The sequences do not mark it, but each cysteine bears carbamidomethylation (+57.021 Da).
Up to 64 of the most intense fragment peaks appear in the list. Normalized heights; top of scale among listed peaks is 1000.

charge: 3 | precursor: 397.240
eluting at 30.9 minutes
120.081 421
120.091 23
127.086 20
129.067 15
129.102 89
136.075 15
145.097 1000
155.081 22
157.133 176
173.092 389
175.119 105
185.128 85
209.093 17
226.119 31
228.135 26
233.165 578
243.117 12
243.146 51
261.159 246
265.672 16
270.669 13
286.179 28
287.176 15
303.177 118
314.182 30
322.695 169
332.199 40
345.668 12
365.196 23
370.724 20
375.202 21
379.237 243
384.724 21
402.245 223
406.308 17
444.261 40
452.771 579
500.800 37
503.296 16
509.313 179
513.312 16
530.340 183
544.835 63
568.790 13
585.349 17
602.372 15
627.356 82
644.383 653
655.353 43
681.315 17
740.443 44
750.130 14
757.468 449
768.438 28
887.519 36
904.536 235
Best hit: TAIFINKVQR
P(correct): 99%
Other possibilities: -
PTMs: none
Chemical formula: C54H92N16O14
Calculated mass: 1188.6979 Da
Backbone bonds with an ion: 9 of 9
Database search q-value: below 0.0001
Source protein: Cystatin fetuin-B-type domain-containing protein (A0A8P4G3X5)
Position in protein: 117-126
Taxon: Dicentrarchus labrax
Neutral mass: 1188.698 Da
Residues the ladder does not order: none
Interpreted peaks:
175.119 → y1
303.177 → y2
402.245 → y3
530.340 → y4
265.672 → y4^2+
644.383 → y5
322.695 → y5^2+
757.468 → y6
379.237 → y6^2+
904.536 → y7
452.771 → y7^2+
509.313 → y8^2+
544.835 → y9^2+
173.092 → b2
286.179 → b3
513.312 → y4-17
627.356 → y5-17
314.182 → y5-17^2+
740.443 → y6-17
370.724 → y6-17^2+
444.261 → y7-17^2+
500.800 → y8-17^2+
155.081 → b2-18
145.097 → a2
157.133 → AI-28 internal
185.128 → AI internal
228.135 → IN internal
233.165 → IF-28 internal
243.146 → NK internal
261.159 → IF internal
332.199 → AIF internal
375.202 → FIN internal
503.296 → FINK internal
120.081 → Imm-F

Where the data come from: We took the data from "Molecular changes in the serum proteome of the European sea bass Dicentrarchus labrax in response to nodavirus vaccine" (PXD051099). Taxonomy: Dicentrarchus labrax. Conditions of this sample: material: blood serum. Proteolysis was carried out with trypsin. The instrument was Orbitrap Exploris 480.